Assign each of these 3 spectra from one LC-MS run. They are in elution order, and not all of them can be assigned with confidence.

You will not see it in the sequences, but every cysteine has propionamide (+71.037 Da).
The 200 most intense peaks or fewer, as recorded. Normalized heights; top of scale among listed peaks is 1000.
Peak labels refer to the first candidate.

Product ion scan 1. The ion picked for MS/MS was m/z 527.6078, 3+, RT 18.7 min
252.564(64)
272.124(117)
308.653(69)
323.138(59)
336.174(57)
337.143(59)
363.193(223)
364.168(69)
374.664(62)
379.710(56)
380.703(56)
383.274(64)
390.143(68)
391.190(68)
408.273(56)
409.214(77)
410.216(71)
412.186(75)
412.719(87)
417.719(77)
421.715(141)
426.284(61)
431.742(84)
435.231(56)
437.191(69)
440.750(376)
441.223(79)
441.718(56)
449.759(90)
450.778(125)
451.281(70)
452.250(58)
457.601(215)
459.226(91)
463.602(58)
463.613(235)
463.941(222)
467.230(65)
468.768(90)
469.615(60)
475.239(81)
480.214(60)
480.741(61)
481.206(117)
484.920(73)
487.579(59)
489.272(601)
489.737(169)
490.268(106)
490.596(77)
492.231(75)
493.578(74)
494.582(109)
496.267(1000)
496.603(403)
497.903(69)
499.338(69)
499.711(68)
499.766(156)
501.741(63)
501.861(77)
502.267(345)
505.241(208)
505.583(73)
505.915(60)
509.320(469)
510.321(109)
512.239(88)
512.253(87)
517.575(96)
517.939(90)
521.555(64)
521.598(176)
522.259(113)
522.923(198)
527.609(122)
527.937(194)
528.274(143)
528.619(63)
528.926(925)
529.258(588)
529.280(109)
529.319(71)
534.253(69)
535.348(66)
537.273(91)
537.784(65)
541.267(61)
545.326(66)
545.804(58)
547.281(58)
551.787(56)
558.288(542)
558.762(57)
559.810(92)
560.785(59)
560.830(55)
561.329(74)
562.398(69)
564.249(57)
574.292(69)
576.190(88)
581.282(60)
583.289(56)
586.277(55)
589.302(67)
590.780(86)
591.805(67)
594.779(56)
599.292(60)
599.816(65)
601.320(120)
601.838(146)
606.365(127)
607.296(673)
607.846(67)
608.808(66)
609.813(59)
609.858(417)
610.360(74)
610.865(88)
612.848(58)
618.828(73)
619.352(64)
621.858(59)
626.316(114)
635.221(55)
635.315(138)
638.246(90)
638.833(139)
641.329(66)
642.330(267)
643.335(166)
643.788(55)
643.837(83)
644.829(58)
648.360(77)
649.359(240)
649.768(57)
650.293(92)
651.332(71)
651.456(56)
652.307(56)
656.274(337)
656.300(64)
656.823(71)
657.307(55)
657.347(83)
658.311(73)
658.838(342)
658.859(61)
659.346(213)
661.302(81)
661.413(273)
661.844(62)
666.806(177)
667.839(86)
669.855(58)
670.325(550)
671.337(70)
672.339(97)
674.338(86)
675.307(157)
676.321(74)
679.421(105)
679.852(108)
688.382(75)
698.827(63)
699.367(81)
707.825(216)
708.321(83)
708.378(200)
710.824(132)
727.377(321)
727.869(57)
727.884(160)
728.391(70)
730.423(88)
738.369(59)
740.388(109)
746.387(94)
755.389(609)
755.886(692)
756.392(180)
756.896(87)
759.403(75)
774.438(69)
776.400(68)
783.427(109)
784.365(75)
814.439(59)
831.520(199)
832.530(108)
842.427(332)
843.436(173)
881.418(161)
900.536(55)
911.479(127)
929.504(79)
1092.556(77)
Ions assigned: {"363.193": "y3+", "561.329": "y5+", "648.360": "y6+", "814.439": "y8+", "911.479": "y9+", "499.766": "y10++", "591.805": "y12++", "669.855": "y13++", "484.920": "y15+++", "755.389": "y16++", "496.267": "b6+", "583.289": "b7+", "670.325": "b8+", "467.230": "b11++", "746.387": "y16-H2O++", "501.741": "b12-H2O++", "644.829": "b15-NH3++", "521.598": "prec-H2O+++", "527.609": "prec+++", "755.886": "y16++ isotope", "756.392": "y16++ 2nd isotope", "756.896": "y16++ 3rd isotope"}
Match: AGGGRPSSPS[Dehydrated]PSVVSEK
Estimated confidence: less likely, 30%
Could also be: none

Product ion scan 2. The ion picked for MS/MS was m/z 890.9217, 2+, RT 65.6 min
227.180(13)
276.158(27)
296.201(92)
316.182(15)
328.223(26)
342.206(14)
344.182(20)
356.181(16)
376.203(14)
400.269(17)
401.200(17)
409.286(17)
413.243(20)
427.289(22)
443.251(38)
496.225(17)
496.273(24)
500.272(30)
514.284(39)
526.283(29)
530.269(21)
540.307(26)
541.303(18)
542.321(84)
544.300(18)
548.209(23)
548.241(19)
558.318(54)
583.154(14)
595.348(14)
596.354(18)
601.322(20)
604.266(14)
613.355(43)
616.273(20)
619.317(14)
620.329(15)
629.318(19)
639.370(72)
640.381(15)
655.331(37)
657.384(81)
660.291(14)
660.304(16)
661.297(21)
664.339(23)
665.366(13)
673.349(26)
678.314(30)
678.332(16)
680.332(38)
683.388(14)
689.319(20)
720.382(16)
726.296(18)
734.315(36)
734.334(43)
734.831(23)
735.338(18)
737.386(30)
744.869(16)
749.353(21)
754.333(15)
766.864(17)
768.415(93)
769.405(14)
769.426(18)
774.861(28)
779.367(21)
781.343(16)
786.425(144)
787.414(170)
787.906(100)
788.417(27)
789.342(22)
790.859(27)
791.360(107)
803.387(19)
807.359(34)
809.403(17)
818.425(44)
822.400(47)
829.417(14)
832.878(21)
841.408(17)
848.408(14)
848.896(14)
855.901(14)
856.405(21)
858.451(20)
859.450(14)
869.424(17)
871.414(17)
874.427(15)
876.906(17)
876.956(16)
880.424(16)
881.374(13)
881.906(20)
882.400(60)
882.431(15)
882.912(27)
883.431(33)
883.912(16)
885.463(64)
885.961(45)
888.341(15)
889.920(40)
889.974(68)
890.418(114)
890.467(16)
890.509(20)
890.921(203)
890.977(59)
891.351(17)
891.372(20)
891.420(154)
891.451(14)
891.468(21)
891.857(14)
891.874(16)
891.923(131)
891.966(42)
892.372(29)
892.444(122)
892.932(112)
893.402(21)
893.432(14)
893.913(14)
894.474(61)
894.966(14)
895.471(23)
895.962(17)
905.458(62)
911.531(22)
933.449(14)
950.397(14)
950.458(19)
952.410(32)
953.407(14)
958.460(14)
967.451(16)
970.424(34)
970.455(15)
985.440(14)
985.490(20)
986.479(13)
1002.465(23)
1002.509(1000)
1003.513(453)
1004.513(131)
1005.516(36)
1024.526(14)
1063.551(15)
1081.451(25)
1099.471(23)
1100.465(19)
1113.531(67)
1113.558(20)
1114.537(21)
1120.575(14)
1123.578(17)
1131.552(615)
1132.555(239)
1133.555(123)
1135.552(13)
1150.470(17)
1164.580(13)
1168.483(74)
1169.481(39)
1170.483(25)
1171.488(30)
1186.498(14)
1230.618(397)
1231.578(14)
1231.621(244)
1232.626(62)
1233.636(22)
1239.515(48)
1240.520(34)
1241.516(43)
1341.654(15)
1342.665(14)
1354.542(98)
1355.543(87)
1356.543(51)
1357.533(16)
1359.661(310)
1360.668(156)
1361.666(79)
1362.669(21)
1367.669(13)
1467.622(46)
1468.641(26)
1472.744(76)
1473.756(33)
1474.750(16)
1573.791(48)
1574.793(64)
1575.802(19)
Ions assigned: nothing assigned
Match: no peptide assigned

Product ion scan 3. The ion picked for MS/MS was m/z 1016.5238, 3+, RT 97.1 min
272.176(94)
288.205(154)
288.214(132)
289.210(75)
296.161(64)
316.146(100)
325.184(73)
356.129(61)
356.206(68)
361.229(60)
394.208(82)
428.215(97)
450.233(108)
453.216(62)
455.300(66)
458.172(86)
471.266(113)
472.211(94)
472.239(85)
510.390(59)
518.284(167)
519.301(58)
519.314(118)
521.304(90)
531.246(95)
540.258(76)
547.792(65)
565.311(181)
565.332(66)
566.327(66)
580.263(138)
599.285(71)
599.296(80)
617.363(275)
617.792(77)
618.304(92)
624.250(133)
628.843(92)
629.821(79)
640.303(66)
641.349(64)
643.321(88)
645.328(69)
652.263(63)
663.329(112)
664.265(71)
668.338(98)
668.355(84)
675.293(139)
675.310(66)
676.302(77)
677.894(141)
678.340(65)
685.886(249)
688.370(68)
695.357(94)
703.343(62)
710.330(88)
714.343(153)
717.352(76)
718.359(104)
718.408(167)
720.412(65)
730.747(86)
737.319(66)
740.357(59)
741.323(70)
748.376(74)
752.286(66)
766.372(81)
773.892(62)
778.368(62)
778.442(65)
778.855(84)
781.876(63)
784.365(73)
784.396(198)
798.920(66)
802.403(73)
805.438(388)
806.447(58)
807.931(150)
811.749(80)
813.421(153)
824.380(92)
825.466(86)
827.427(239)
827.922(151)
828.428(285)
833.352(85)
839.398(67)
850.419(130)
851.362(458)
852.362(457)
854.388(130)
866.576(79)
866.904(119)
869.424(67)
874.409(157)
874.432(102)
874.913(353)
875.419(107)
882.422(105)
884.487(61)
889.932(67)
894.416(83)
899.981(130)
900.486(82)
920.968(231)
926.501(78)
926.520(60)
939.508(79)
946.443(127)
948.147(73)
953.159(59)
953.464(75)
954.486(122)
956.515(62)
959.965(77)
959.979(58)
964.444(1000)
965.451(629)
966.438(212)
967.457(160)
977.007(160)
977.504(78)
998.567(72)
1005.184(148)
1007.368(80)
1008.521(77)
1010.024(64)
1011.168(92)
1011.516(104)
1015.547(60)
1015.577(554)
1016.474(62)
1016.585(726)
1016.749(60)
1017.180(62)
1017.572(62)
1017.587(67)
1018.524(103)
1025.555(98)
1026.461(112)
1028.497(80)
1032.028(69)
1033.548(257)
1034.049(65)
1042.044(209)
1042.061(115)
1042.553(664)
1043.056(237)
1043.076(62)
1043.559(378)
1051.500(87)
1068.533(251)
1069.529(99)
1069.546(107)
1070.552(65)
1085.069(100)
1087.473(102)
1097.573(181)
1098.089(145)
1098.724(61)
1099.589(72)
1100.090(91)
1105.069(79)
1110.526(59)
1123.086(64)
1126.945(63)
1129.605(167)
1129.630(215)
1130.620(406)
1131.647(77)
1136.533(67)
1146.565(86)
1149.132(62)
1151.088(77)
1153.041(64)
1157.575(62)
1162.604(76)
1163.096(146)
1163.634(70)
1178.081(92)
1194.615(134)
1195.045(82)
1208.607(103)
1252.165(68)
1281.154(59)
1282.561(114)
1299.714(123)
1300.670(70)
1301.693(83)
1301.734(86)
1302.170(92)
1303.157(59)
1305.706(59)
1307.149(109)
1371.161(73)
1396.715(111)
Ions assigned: {"288.205": "y2+", "518.284": "y4+", "617.363": "y5+", "718.408": "y6+", "805.438": "y7+", "1129.630": "y10+", "565.311": "y10++", "1299.714": "y12+", "685.886": "y13++", "1042.061": "y20++", "752.286": "b7+", "851.362": "b8+", "964.444": "b9+", "998.567": "y9-NH3+", "641.349": "y12-H2O++", "798.920": "y15-NH3++", "1033.548": "y20-NH3++", "833.352": "b8-H2O+", "946.443": "b9-H2O+", "428.215": "int. LAEN", "806.447": "y7+ isotope", "852.362": "b8+ isotope", "965.451": "b9+ isotope", "1034.049": "y20-NH3++ isotope"}
Match: AFADAM[Oxidation]EVIPSTLAENAGLNPISTVTELR at M+1
Estimated confidence: about even, 50%
Could also be: AFADAM[Oxidation]EVIPSTLAEN[Deamidated]AGLNPISTVTELR (less likely, 30%)

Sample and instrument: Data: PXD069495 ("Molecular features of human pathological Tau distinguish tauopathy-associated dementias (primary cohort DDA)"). The origin of the sample is Homo sapiens. Protease for the digest: trypsin. Note that the instrument was timsTOF Pro.